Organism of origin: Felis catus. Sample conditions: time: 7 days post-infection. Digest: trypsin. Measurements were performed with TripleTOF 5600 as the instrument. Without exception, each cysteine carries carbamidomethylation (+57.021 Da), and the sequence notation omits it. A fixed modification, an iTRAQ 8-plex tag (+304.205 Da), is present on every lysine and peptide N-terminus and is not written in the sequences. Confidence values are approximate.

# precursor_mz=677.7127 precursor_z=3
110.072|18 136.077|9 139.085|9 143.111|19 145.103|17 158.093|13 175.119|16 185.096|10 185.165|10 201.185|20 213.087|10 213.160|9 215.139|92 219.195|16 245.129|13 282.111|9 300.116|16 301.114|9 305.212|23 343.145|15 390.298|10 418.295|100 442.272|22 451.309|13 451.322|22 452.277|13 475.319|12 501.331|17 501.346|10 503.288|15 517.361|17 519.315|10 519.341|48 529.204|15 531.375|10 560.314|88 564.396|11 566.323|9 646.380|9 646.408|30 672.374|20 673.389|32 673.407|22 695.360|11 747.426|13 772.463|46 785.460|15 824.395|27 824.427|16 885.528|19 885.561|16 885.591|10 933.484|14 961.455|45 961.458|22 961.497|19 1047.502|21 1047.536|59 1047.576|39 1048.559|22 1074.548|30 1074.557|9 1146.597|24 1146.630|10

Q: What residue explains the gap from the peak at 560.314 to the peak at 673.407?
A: Observed difference: 113.093. Matching residue: leucine or isoleucine (L/I). Residue mass: 113.084.

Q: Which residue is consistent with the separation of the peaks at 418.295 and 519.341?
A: The two peaks differ by 101.046; this matches threonine (T), residue mass 101.048.

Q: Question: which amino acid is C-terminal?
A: R = arginine.

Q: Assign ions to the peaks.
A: y1 175.119, y4 503.288, y5 560.314, y6 673.407, y7 772.463, y8 885.561, b1 418.295, b2 519.341, b4 747.426, b7 1047.536, b8 1146.597, y1-NH3 158.093, y2-NH3 245.129, b2-H2O 501.331, a1 390.298, NAD internal 301.114, PMNAD internal 529.204, intact tag 305.212

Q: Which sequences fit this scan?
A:
1. ITPMNADVIVLGLQSR: strong

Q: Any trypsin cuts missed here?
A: Zero missed sites.

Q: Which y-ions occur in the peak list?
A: y1, y4, y5, y6, y7 and y8.

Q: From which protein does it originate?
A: PH domain-containing protein (AFAP1L2, A0ABI7W395), residues 241 to 256.